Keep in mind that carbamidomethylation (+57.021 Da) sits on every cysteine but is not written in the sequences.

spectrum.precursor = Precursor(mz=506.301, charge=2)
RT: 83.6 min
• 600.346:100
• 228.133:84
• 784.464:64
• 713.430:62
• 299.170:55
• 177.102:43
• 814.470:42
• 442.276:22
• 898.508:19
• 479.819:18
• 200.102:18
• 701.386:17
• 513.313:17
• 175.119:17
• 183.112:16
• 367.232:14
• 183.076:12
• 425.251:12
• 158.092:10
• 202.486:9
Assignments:
y1 +R	175.119
y4 +GPI	442.276
y5 +A	513.313
y6 +S	600.346
y7 +I	713.430
y8 +A	784.464
y9 +N	898.508
b2 +IN	228.133
b3 +A	299.170
y1-NH3	158.092
y4-NH3	425.251
Peptide call: INAISAGPIR
Confidence: very high
Also possible: n/a
Formula: C44H78N14O13
Monoisotopic mass: 1010.5873 Da
Share of listed intensity explained: 71%
Bonds covered: 7 of 9
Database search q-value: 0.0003
Neutral mass: 1010.587 Da
Order taken from the database: G7-I9

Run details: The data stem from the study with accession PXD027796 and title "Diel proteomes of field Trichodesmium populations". Sample details: organism: Trichodesmium; material: colonies of mixed morphology; setting: open ocean surface, subtropical Atlantic; extract: SDS protein extract, tryptic digest. The protein sample was treated with trypsin for digestion. Mass spectrometer: Q Exactive HF.